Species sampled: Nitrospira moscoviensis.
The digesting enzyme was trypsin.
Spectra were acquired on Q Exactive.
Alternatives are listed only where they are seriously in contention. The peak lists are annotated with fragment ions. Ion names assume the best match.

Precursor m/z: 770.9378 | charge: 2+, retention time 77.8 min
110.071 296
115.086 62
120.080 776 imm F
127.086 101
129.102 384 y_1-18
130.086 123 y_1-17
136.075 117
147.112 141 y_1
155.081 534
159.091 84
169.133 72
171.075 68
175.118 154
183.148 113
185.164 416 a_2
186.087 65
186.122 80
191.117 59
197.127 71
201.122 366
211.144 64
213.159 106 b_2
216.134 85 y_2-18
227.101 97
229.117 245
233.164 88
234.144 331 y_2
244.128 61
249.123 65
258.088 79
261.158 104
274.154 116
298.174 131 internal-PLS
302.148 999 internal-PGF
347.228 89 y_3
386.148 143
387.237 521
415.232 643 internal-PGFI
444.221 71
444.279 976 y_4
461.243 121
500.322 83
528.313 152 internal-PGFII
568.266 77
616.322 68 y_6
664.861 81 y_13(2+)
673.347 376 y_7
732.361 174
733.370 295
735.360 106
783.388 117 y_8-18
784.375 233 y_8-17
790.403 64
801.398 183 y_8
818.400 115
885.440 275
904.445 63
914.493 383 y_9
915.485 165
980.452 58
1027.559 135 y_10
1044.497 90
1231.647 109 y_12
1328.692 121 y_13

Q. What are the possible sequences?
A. IVPGFIIQGGDPLSK
How sure: confident
Next best: none found

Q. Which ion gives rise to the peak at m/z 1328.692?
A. m/z 1328.692 is labelled y_13, which refers to the last 13 residues (PGFIIQGGDPLSK), charge 1+.

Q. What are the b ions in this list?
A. b2.

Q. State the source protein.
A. Peptidyl-prolyl cis-trans isomerase (ppiC, A0A0K2GG93), residues 69 to 83.

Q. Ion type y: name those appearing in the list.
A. y1, y2, y3, y4, y6, y7, y8, y9, y10, y12 and y13.